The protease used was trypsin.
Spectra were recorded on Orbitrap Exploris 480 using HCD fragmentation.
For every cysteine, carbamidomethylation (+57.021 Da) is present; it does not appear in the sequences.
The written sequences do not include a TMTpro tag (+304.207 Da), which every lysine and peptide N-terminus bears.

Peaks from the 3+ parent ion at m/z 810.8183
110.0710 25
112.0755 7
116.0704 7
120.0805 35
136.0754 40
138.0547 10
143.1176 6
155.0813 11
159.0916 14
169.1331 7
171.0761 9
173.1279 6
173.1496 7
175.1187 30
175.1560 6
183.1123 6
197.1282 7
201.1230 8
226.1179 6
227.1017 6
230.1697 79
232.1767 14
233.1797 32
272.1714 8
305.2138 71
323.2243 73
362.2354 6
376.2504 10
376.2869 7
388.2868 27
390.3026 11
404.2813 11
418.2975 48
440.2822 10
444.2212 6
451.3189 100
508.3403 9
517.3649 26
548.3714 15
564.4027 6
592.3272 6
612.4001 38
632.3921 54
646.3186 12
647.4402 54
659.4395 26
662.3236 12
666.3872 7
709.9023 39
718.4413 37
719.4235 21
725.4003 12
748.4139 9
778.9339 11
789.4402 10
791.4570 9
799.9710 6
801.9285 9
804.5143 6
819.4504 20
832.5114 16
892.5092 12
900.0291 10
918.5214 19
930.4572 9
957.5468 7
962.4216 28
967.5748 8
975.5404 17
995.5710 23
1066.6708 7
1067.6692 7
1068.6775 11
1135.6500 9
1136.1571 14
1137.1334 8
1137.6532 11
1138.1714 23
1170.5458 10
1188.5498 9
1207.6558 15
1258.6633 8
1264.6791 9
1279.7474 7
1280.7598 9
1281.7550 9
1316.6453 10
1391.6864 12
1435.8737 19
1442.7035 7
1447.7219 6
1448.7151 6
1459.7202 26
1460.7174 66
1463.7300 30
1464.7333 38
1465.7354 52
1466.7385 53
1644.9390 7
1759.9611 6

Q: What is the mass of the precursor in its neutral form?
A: Using (m/z − 1.00728) × 3, the mass is 2429.433 Da.

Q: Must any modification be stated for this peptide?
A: The answer is yes: deamidation on N3.

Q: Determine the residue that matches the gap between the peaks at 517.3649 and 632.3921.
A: The difference is 115.0272, which corresponds to asparagine (N) with deamidation, residue mass 115.0269.

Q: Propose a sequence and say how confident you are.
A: LVN(deam)SLYPDGSKPVK
How sure: firm

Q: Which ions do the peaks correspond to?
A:
mz,ion
136.0754,imm(Y)
305.2138,tag ion
390.3026,a1
418.2975,b1
451.3189,y1
517.3649,b2
612.4001,y6 2+
632.3921,b3
647.4402,y3
718.4413,y8 2+
719.4235,b4
789.4402,int PDGSK
791.4570,y9-NH3 2+
799.9710,y9 2+
804.5143,a5
832.5114,b5
892.5092,b11 2+
900.0291,y11 2+
957.5468,y12 2+
967.5748,a6
995.5710,b6
1207.6558,b8
1264.6791,b9
1435.8737,y8